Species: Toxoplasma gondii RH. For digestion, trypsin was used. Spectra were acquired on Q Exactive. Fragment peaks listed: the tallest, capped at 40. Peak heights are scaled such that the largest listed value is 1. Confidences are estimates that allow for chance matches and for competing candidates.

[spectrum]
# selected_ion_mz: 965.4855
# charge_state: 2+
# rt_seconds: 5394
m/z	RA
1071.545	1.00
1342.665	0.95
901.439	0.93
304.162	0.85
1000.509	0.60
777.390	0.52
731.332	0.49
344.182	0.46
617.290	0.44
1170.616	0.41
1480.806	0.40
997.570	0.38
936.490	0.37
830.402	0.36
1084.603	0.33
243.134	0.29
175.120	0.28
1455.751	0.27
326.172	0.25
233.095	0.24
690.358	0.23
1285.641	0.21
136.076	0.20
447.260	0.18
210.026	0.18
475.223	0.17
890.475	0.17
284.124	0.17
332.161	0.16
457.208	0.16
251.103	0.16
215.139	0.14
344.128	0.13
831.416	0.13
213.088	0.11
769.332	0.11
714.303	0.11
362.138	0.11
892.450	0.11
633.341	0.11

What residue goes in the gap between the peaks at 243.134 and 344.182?
Subtraction gives 101.048, which matches the residue mass of threonine (T) (101.048).

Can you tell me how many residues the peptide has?
Residue count: 18.

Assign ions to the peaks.
y1 +R	175.120
y2 +E	304.162
y5 +PTD	617.290
y6 +N	731.332
y7 +V	830.402
y8 +A	901.439
y9 +V	1000.509
y10 +A	1071.545
y11 +V	1170.616
y12 +D	1285.641
y13 +G	1342.665
y14 +L	1455.751
b2 +IE	243.134
b3 +T	344.182
b4 +M	475.223
y6-NH3	714.303
b3-H2O	326.172
b4-H2O	457.208
a2	215.139
internal-TM	233.095
internal-ETM-H2O	344.128
internal-ETM	362.138

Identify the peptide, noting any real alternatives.
IETMLGDVAVAVNPTDER - 99%

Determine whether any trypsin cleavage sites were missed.
No missed cleavages.

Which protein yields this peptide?
valine--tRNA ligase (BN1205_056570, A0A0F7UQB9), residues 424 to 441; it is shared, with other genes numbering 1.

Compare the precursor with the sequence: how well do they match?
Calculation gives m/z 965.4829, hence an error of +2.6 ppm.